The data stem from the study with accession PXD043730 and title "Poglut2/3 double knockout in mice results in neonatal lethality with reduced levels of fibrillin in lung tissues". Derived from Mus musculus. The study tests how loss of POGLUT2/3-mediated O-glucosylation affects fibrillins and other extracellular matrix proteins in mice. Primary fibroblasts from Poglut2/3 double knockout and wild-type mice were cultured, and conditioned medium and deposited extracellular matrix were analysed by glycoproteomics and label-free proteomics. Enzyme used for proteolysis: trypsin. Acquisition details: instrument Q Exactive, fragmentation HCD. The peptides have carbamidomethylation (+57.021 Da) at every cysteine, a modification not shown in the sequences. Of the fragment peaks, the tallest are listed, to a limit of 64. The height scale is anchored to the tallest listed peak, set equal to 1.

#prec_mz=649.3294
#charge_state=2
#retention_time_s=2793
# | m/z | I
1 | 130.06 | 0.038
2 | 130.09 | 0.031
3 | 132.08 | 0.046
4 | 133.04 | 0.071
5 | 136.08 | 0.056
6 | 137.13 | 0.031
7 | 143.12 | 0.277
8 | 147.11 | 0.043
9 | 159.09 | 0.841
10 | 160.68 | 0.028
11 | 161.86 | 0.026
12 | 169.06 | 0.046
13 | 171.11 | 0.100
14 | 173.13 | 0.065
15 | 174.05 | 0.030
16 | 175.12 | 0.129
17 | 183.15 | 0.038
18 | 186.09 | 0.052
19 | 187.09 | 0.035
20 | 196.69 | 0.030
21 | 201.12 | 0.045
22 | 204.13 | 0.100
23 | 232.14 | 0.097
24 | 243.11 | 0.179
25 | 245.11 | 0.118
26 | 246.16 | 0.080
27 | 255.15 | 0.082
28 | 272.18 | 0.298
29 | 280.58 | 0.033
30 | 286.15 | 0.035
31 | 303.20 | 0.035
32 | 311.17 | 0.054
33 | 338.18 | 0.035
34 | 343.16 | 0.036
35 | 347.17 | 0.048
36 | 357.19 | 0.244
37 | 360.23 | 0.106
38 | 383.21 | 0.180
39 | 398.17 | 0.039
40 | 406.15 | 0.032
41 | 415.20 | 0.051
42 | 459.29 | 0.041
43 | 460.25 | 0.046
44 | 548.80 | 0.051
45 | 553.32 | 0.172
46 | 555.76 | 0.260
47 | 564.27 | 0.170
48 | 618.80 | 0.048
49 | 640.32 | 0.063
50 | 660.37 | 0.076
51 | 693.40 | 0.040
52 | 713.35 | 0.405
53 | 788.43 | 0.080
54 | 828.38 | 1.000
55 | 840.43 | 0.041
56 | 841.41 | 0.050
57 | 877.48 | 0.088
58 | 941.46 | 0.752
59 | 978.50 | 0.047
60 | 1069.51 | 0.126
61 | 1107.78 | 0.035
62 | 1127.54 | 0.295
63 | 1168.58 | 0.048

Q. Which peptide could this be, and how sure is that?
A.
1. AVWIDCGIHAR (secure)

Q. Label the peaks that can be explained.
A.
y_1+: 175.12
y_2+: 246.16
y_3+: 383.21
y_5+: 553.32
y_6+: 713.35
y_7+: 828.38
y_8+: 941.46
y_9+: 1127.54
y_9++: 564.27
b_2+: 171.11
b_3+: 357.19
y_9-NH3++: 555.76
a_2+: 143.12
prec-H2O++: 640.32
VW internal: 286.15
WID internal: 415.20
imm(C(cam)): 133.04
imm(W): 159.09

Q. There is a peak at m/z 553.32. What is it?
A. The peak at m/z 553.32 is y_5+: the last 5 residues (GIHAR), charge 1+.

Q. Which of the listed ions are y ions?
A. y1, y2, y3, y5, y6, y7, y8 and y9.

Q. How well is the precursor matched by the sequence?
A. The m/z calculates to 649.3271, so the error is +3.5 ppm.

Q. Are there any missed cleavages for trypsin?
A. No site was missed.